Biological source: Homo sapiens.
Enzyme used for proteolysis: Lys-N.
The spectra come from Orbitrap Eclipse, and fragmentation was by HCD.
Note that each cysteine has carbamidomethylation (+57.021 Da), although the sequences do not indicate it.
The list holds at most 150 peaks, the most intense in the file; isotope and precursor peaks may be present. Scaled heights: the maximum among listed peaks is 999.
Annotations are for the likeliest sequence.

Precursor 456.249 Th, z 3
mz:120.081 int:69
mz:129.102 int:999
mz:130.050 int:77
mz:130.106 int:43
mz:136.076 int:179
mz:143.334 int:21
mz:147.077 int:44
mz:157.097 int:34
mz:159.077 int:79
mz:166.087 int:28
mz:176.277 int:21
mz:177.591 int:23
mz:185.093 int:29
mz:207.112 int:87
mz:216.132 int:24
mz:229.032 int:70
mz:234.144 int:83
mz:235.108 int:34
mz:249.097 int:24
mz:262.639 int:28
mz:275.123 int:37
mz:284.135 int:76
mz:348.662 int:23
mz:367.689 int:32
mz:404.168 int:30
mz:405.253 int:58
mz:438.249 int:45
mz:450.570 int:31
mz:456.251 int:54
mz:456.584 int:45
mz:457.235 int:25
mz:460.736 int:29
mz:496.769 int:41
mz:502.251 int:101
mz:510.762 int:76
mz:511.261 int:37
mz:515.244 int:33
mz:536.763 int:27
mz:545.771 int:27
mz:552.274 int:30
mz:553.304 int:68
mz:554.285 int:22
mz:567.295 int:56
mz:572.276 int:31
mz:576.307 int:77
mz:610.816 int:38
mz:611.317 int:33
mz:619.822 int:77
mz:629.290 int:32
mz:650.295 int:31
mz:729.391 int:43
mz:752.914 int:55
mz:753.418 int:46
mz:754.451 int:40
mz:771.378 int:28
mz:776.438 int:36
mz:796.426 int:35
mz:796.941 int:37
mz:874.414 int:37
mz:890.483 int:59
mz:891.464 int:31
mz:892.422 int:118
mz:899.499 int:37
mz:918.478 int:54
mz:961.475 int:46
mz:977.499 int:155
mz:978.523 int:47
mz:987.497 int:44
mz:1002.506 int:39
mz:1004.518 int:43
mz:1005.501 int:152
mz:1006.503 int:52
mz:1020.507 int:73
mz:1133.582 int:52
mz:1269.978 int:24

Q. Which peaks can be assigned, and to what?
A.
mz,ion
234.144,y(2) +KS
438.249,y(8)^2
1004.518,y(9) +E
576.307,y(10)^2 +F
619.822,y(11)^2 +S
216.132,b(2) +KS
1020.507,b(9)
510.762,b(9)^2
1133.582,b(10) +I
567.295,b(10)^2
987.497,y(9)-17
610.816,y(11)-18^2
1002.506,b(9)-18
502.251,b(9)-17^2
450.570,parent-17^3
456.251,parent^3
120.081,immonium F
456.584,parent^3 13C
511.261,b(9)^2 13C
611.317,y(11)-18^2 13C

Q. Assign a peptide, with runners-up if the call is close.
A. KSFEDRVGTIKS - 0.99

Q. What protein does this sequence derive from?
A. Tumor protein D54 (TPD52L2, O43399), residues 165 to 176.

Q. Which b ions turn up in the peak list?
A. b2, b9 and b10.